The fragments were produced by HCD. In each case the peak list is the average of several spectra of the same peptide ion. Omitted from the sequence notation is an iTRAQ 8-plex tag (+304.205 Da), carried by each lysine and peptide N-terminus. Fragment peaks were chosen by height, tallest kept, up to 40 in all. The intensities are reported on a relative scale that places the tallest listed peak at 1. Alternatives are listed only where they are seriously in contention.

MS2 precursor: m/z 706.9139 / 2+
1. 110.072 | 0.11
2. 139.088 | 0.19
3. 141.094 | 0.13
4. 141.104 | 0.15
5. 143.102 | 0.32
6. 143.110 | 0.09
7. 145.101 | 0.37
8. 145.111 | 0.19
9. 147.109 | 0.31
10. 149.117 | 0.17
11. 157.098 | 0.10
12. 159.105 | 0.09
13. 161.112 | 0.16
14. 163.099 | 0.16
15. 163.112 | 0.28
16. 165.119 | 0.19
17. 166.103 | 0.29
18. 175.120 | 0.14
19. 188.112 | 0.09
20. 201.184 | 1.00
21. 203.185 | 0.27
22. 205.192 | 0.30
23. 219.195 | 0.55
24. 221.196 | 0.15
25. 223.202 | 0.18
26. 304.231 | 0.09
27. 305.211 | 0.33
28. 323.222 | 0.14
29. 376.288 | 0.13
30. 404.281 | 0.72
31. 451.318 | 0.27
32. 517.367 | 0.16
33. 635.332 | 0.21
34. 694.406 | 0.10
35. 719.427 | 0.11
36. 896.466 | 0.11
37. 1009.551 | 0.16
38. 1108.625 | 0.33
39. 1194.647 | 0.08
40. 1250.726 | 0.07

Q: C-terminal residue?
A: Lysine, K.

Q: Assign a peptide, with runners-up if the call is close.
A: VLSDNEK
Est. probability: 99%
Alternatives: none

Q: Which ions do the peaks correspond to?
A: 305.211 -> cleaved tag; 376.288 -> a(1); 404.281 -> b(1); 451.318 -> y(1); 517.367 -> b(2); 694.406 -> y(3); 719.427 -> b(4); 896.466 -> y(5); 1009.551 -> y(6)

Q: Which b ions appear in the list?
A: b1, b2 and b4.

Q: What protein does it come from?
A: Thiol:disulfide interchange protein DsbG (dsbG, P77202), residues 201 to 207.